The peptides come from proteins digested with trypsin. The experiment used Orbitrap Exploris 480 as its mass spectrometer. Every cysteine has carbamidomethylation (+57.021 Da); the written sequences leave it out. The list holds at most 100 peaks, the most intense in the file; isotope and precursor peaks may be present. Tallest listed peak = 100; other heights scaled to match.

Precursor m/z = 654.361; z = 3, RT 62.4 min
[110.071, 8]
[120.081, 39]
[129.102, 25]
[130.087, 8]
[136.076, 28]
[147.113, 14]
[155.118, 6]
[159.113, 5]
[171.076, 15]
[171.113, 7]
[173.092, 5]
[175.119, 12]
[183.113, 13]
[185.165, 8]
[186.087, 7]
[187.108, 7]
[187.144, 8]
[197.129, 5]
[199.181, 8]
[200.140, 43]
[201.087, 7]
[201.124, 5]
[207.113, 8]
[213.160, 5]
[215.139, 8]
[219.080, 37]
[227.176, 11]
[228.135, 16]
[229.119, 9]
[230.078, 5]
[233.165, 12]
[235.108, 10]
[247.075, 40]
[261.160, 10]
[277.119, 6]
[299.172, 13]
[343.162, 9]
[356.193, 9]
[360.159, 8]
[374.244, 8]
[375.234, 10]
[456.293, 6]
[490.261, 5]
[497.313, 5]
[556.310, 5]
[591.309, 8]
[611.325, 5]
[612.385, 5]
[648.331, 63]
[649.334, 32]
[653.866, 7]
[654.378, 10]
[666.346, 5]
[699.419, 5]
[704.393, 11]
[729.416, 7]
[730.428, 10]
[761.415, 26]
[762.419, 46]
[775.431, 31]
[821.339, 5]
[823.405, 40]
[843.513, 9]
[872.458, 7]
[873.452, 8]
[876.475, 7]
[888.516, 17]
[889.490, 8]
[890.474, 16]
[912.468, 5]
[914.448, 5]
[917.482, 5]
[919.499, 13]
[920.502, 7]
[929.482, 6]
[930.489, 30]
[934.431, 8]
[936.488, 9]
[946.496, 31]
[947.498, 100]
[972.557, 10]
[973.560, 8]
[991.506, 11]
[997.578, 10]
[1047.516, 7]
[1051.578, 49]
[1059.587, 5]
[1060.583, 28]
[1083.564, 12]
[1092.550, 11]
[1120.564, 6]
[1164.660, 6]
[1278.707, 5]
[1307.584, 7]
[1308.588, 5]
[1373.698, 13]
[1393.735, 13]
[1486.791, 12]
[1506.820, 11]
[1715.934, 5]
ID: NLQVIDNIYIANSDLKK (0.99)
PTMs: none; Chemical formula: C87H145N23O28; Matched intensity: 23%; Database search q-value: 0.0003; Measured neutral mass: 1960.061 Da
Ion assignments: 129.102 (y1-H2O), 130.087 (y1-NH3), 136.076 (Y immonium), 147.113 (y1), 200.140 (a2), 228.135 (b2), 299.172 (int IAN), 343.162 (int IDN), 356.193 (b3), 666.346 (b6-NH3), 704.393 (y6), 775.431 (y7), 888.516 (y8), 1051.578 (y9), 1164.660 (y10), 1278.707 (y11), 1393.735 (y12), 1506.820 (y13), 1715.934 (y15-H2O)